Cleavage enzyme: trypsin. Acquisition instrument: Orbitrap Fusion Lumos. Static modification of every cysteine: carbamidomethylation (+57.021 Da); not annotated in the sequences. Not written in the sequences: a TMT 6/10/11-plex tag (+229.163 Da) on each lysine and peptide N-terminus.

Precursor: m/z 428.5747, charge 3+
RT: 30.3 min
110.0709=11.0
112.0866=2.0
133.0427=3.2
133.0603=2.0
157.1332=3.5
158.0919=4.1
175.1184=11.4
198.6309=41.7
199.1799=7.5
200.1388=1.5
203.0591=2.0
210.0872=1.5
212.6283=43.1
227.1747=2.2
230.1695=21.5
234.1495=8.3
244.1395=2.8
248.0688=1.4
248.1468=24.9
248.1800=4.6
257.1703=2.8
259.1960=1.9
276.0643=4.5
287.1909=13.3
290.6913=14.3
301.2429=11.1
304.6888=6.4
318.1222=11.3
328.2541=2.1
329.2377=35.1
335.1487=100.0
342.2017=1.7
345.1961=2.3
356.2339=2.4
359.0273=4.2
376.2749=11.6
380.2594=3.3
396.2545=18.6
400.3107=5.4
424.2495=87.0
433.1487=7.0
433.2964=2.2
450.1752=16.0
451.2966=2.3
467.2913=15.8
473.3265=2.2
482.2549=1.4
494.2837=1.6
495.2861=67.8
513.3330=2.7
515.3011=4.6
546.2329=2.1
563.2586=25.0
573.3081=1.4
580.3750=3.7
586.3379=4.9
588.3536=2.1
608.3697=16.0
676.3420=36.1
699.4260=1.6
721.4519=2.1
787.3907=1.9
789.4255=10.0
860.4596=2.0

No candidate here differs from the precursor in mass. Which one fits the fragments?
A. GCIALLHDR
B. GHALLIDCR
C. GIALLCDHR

Candidate B: GHALLIDCR.

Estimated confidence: 0.99
Identified fragments: 110.0709 [imm(H)], 112.0866 [imm(R-NH3)], 133.0427 [imm(C(cam))], 158.0919 [y1-NH3+], 175.1184 [y1+], 199.1799 [internal-LL-CO], 212.6283 [b2++], 227.1747 [internal-LL], 230.1695 [cleaved tag], 248.0688 [internal-DC-CO], 248.1468 [b3++], 259.1960 [a1+], 276.0643 [internal-DC], 287.1909 [b1+], 304.6888 [b4++], 318.1222 [y2-NH3+], 335.1487 [y2+], 342.2017 [internal-LID], 396.2545 [a2+], 424.2495 [b2+], 433.1487 [y3-NH3+], 450.1752 [y3+], 467.2913 [a3+], 495.2861 [b3+], 546.2329 [y4-NH3+], 563.2586 [y4+], 580.3750 [a4+], 608.3697 [b4+], 676.3420 [y5+], 721.4519 [b5+], 789.4255 [y6+], 860.4596 [y7+]